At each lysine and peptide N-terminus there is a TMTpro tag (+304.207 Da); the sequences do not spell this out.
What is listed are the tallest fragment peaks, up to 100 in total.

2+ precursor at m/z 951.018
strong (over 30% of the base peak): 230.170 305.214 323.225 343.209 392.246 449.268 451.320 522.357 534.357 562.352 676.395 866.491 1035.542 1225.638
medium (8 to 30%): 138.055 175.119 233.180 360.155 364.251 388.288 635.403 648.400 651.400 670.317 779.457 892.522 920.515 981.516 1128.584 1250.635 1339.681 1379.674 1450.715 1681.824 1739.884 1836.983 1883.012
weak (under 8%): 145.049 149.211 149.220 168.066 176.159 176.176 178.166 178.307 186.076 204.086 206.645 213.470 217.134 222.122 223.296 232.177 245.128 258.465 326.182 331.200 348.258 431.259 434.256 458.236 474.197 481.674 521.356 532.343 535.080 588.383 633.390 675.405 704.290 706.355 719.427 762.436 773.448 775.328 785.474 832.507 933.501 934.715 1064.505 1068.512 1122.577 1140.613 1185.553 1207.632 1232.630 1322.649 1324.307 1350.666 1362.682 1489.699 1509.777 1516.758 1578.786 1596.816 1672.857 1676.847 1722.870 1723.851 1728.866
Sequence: SGINPFDSQEAK, probability 0.99
Mods: only the fixed ones | Chemical formula: C71[13C]14H135N17[15N]4O27 | Theoretical neutral mass: 1900.0187 Da | Intensity explained: 63% | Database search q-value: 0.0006 | Protein: COP9 signalosome complex subunit 2 (Cops2, P61202) | Residues: 289-300 | Species: Mus musculus
Fragment assignments: 451.320 y1; 522.357 y2; 651.400 y3; 779.457 y4; 866.491 y5; 981.516 y6; 1128.584 y7; 1225.638 y8; 1339.681 y9; 1509.777 y11; 392.246 b1; 449.268 b2; 562.352 b3; 676.395 b4; 773.448 b5; 920.515 b6; 1035.542 b7; 1122.577 b8; 1250.635 b9; 1379.674 b10; 1450.715 b11; 633.390 y3-H2O; 762.436 y4-NH3; 1207.632 y8-H2O; 1322.649 y9-NH3; 431.259 b2-H2O; 1232.630 b9-H2O; 364.251 a1; 534.357 a3; 648.400 a4; 892.522 a6; 217.134 int. PF-CO; 245.128 int. PF; 360.155 int. PFD; 474.197 int. NPFD; 704.290 int. PFDSQE; 305.214 whole tag

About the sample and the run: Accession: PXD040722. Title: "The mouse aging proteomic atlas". Derived from Mus musculus. Sample conditions: strain: C57BL/6J; genotype: wild type; mixed in run: ages 6, 15, 24 and 30 months. Proteins were digested with trypsin. The data come from Orbitrap Fusion Lumos.